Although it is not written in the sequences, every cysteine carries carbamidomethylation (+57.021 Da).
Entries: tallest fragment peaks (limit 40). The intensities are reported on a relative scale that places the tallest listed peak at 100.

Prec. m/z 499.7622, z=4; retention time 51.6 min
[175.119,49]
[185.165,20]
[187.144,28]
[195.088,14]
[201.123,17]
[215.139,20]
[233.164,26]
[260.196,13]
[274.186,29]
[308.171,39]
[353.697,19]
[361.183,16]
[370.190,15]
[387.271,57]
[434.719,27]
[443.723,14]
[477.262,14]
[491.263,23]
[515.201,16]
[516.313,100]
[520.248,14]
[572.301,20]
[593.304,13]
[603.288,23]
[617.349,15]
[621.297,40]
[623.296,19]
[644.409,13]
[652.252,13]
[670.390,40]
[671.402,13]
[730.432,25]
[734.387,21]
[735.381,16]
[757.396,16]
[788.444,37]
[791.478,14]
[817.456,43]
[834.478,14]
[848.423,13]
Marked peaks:
y1 175.12
int TL-28 187.14
int GH 195.09
int TL 215.14
y2 274.19
b3 308.17
y3 387.27
y4 516.31
b5 520.25
a6 593.30
b6-18 603.29
b6 621.30
y5-17 670.39
b7 734.39
y6-17 817.46
y6 834.48
b8 848.42
Best match: LGHPDTLNQGEFK(carb)ELVR (0.85) or none of these (0.15)
Molecular formula: C87H138N26O28 | Calculated monoisotopic mass: 1995.0174 Da | Backbone bonds with an ion: 10 of 16 | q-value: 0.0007 | Source protein: Protein S100-A9 (S100A9, P06702) | Protein positions: 26-42 | Order not shown by the fragments: L1-H3, P4-D5, Q9-E11, F12-K13

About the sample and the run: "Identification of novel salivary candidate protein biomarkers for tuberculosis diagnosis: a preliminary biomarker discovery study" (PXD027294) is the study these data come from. Source organism: Homo sapiens. Sample details: material: saliva. Protease used: trypsin. The instrument in this experiment was Q Exactive; ions were fragmented by HCD.